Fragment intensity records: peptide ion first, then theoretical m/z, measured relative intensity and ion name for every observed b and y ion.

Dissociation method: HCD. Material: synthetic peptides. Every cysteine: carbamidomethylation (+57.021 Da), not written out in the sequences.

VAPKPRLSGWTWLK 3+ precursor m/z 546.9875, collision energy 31
  147.113   12 <y1>
  171.113   17 <b2>
  260.197   7 <y2>
  446.276   2 <y3>
  546.819   2 <b10^2>
  547.324   33 <y4>
  597.343   5 <b11^2>
  622.351   74 <y10^2>
  686.398   13 <y11^2>
  690.383   4 <b12^2>
  734.925   100 <y12^2>
  770.443   12 <y13^2>
  1193.679   2 <b11>
  1243.695   2 <y10>

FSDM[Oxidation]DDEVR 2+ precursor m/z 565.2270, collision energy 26
  175.119   16 <y1>
  235.108   55 <b2>
  274.187   28 <y2>
  350.135   13 <b3>
  390.663   13 <y6^2>
  403.230   13 <y3>
  448.177   47 <y7^2>
  491.693   47 <y8^2>
  497.170   8 <b4>
  518.257   18 <y4>
  612.197   5 <b5>
  633.284   41 <y5>
  727.224   4 <b6>
  780.319   33 <y6>
  856.267   4 <b7>
  895.346   100 <y7>
  955.335   2 <b8>
  982.378   74 <y8>

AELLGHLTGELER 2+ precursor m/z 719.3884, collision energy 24
  314.171   100 <b3>
  477.754   33 <y8^2>
  506.265   67 <y9^2>
  562.807   67 <y10^2>
  619.349   100 <y11^2>
  621.336   33 <b6>
  704.357   100 <y6>
  734.420   33 <b7>
  817.441   67 <y7>
  954.500   33 <y8>
  1011.522   100 <y9>

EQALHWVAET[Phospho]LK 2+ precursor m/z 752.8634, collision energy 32
  147.113   77 <y1>
  258.108   83 <b2>
  260.197   56 <y2>
  329.146   100 <b3>
  441.211   11 <y3>
  442.230   18 <b4>
  532.252   11 <y8^2>
  532.762   7 <b9^2>
  570.253   5 <y4>
  579.289   67 <b5>
  588.794   5 <y9^2>
  624.313   8 <y10^2>
  641.291   31 <y5>
  740.359   37 <y6>
  765.368   55 <b6>
  864.436   52 <b7>
  926.438   47 <y7>
  935.473   40 <b8>
  1063.497   42 <y8>
  1064.516   40 <b9>
  1176.581   9 <y9>
  1247.618   14 <y10>

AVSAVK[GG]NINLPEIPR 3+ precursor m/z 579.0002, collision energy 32
  171.113   20 <b2>
  175.119   5 <y1>
  258.145   7 <b3>
  272.172   16 <y2>
  306.179   24 <y5^2>
  329.182   6 <b4>
  362.721   1 <y6^2>
  385.256   11 <y3>
  514.298   9 <y4>
  611.351   100 <y5>
  654.375   4 <y10^2>
  724.435   11 <y6>
  784.431   2 <b7>
  838.478   28 <y7>
  951.562   6 <y8>
  1011.558   4 <b9>
  1065.605   16 <y9>
  1307.743   3 <y10>

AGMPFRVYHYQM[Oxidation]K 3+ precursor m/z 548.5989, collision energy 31
  129.066   7 <b2>
  147.113   6 <y1>
  260.106   4 <b3>
  294.148   9 <y2>
  361.668   4 <y5^2>
  422.207   3 <y3>
  530.263   4 <b9^2>
  585.270   13 <y4>
  611.795   3 <b10^2>
  644.319   7 <y9^2>
  660.329   1 <b6>
  675.824   3 <b11^2>
  692.845   100 <y10^2>
  722.329   8 <y5>
  758.365   10 <y11^2>
  786.876   21 <y12^2>
  922.460   6 <b8>
  984.461   3 <y7>